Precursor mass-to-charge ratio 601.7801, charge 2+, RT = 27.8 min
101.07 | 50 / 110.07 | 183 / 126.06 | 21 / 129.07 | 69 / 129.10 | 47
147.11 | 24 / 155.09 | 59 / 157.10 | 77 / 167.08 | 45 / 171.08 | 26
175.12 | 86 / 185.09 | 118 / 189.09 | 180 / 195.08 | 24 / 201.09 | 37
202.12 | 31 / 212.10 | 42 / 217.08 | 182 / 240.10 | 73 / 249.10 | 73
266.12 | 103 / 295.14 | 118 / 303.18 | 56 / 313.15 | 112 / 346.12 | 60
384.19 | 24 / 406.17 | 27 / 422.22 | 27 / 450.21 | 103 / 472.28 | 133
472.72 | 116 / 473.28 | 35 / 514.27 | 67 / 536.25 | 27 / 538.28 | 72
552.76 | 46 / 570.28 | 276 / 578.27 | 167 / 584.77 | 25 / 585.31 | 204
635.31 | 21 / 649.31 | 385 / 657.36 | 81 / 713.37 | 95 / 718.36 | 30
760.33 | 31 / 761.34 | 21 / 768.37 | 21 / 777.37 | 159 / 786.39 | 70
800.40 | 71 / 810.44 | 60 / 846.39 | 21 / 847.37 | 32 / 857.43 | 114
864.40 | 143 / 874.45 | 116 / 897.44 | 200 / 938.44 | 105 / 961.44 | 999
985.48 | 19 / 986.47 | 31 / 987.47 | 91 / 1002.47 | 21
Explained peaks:
147.11,y1
472.28,y4
657.36,y6
786.39,y7
857.43,y8
986.47,y9
217.08,b2
346.12,b3
129.10,y1-H2O
189.09,a2
Likeliest peptide: SEEAEANPEVK [fairly confident, 90%]
PTMs: none
Elemental formula: C49H79N13O22
Theoretical neutral mass: 1201.5463 Da
Share of listed intensity explained: 15%
Backbone bonds with an ion: 6 of 10
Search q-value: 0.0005
Organism: Drosophila melanogaster
Neutral mass: 1201.546 Da
Order not shown by the fragments: S1-E2, A6-N7, P8-V10

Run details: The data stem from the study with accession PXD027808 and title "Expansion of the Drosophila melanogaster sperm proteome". Sample from Drosophila melanogaster. Sample conditions: strain: w1118; material: sperm from seminal vesicles; time: 7 days old; medium: cornmeal medium. For digestion, trypsin was used. The mass spectrometer was Q Exactive.